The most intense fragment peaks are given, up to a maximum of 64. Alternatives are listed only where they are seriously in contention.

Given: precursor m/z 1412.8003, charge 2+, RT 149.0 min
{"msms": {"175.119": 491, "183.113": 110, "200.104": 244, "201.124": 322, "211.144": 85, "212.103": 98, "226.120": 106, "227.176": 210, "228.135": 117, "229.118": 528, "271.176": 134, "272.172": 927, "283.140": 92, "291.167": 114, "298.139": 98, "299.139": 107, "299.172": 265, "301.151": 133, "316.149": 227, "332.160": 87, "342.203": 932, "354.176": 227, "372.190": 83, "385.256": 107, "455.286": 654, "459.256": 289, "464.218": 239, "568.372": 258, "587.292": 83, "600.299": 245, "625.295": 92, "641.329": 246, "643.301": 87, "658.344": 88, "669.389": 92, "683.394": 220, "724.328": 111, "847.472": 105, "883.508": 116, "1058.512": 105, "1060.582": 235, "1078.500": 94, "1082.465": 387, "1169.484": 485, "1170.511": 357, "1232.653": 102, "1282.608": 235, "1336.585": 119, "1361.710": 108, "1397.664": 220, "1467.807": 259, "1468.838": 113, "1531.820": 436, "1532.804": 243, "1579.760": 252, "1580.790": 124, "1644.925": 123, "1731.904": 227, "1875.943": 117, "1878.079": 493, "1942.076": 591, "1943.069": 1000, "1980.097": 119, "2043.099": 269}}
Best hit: DLLLLDVTPLSLGLETAGGVM(+15.99)TTLIPR
Match confidence: high
Formula: C126H218N30O40S | Monoisotopic mass: 2823.5667 Da | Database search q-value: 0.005 | Measured neutral mass: 2823.586 Da | Termini: one end was not made by the enzyme | Order taken from the database: D1-L2, P9-L12, G13-L14, T16-A17, G18-V20, M21-L24
Peak assignments:
1943.069: y19 13C
342.203: b3
272.172: y2
455.286: b4
1942.076: y19
229.118: b2
1878.079: y19-CH4SO
175.119: y1
1531.820: y15
201.124: a2
2043.099: y20
568.372: b5
1060.582: y10
316.149: internal-DVT
683.394: b6
227.176: internal-LL
883.508: b8
1361.710: y13
385.256: y3
847.472: y7
1232.653: y12
298.139: internal-DVT-H2O
211.144: internal-PL

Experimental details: For digestion, trypsin was used. The instrument used was Q Exactive.